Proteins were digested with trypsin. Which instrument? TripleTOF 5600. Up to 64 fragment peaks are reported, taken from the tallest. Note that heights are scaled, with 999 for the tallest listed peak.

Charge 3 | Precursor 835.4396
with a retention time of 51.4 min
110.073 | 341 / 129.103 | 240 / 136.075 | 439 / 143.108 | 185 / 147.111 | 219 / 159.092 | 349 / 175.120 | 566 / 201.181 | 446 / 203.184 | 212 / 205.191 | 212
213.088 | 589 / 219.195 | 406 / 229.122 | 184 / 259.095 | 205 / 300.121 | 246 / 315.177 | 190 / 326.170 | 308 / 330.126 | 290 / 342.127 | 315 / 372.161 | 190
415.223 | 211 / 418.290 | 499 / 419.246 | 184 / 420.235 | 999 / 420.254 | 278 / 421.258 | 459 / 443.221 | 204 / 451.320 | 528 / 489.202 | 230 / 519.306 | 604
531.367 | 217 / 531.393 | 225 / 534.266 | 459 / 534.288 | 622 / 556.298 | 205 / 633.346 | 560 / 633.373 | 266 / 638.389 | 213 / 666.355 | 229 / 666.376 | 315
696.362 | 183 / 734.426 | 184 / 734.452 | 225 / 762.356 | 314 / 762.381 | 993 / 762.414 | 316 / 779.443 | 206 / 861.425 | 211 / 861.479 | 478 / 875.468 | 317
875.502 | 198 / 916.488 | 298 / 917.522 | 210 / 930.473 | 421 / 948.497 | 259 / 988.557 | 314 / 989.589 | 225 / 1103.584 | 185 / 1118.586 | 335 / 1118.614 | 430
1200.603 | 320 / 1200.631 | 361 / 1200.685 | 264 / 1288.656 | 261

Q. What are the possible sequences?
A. [iTRAQ8plex]-NDVLDSLGVSPDLLPEDFVR
Match confidence: firm, 99%

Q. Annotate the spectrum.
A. {"y1": 175.120, "int SPD": 300.121, "int VLDS": 415.223, "y3": 421.258, "int PEDF": 489.202, "b2": 534.288, "b3": 633.346, "y6": 762.381, "b5": 861.479, "y7": 875.468, "b6-H2O": 930.473, "b6": 948.497, "y8": 988.557, "y9": 1103.584, "b8": 1118.586, "y10": 1200.631}

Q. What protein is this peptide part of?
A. SUMO-activating enzyme subunit 1 (SAE1, A0ABI8AEC6), residues 274 to 293.

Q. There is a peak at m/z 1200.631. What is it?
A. What appears at m/z 1200.631 is y10, namely the last 10 residues (PDLLPEDFVR), charge 1+.